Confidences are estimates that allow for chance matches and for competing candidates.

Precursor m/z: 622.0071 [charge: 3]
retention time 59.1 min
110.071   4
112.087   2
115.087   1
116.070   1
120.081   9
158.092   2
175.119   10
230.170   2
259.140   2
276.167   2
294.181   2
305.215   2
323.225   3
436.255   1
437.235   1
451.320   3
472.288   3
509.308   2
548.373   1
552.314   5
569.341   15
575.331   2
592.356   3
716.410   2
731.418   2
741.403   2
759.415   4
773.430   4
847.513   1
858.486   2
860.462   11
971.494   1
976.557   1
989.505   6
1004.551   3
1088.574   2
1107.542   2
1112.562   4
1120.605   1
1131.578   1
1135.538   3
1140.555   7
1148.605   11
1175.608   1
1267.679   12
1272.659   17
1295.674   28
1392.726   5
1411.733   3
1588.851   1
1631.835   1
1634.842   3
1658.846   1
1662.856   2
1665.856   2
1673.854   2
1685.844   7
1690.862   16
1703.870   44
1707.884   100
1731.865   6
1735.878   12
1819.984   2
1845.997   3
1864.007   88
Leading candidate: (+304.21)-MRPSVESGFPPVTR (confident)
Mods: a TMTpro tag on the N-terminus
Chemical formula: C76[13C]7H135N21[15N]2O23S
Calculated monoisotopic mass: 1862.9997 Da
Mass error: -0.1 ppm
Intensity explained: 52%
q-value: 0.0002
Stretches of unproven order: P11-V12
What each peak is: 112.087 immonium R-NH3, 120.081 immonium F, 158.092 y1-NH3, 175.119 y1, 259.140 y2-NH3, 276.167 y2, 294.181 int PPV, 305.215 tag ion, 436.255 b1, 472.288 y4, 552.314 y5-NH3, 569.341 y5, 575.331 b2-NH3, 592.356 b2, 716.410 y6, 759.415 b4-NH3, 773.430 y7, 858.486 b5-NH3, 860.462 y8, 971.494 y9-H2O, 976.557 a6, 989.505 y9, 1004.551 b6, 1088.574 y10, 1120.605 a8, 1131.578 b8-NH3, 1148.605 b8, 1175.608 y11, 1267.679 a9, 1272.659 y12, 1295.674 b9, 1392.726 b10, 1411.733 y13-NH3, 1588.851 b12, 1864.007 prec

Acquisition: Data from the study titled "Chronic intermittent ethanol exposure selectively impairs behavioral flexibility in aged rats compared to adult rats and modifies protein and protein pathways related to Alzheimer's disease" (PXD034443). The origin of the sample is Rattus norvegicus. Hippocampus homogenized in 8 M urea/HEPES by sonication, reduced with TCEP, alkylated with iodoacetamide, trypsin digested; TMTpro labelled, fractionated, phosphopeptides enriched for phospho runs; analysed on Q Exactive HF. Digestion enzyme: trypsin. Data were collected on Q Exactive HF.